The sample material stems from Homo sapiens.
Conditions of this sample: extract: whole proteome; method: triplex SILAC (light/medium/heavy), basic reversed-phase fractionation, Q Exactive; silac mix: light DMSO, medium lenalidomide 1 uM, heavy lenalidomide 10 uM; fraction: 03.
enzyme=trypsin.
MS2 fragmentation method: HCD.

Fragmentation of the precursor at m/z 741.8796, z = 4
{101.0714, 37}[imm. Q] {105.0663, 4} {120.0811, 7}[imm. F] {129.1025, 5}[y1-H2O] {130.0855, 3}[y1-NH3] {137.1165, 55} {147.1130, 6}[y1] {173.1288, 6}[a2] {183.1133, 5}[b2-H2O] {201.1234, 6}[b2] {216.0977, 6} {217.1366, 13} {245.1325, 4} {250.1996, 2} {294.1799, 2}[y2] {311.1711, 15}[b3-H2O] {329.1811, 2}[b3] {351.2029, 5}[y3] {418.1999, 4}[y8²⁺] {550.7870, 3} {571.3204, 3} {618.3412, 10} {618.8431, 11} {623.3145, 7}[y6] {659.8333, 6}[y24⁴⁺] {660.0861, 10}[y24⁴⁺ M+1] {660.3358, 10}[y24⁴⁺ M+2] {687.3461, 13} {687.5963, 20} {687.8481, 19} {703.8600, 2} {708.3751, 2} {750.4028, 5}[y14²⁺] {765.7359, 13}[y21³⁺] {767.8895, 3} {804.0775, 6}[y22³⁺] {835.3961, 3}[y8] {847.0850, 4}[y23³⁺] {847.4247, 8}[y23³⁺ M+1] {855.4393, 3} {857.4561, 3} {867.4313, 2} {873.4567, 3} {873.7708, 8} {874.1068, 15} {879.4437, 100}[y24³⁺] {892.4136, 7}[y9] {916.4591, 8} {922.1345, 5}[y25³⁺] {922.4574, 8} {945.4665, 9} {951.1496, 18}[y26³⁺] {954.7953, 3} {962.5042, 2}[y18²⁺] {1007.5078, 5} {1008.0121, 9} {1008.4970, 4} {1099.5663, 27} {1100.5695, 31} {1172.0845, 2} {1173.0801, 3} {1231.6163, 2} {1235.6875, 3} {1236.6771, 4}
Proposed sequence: ISQPEDSRQPNNVIRQPLGPDGSQGFK
Probability correct: 99%
Alternatives: nothing close
PTMs: none; Error: +1.5 ppm; Matched intensity: 49%; Bonds covered: 14 of 26; Source protein: SUZ RNA-binding domain-containing (SZRD1, Q7Z422); Location: 123-149; Species: Homo sapiens; Precursor neutral mass: 2963.489 Da; Stretches of unproven order: S7-Q9, P10-V13, I14-L18, P20-D21, G22-Q24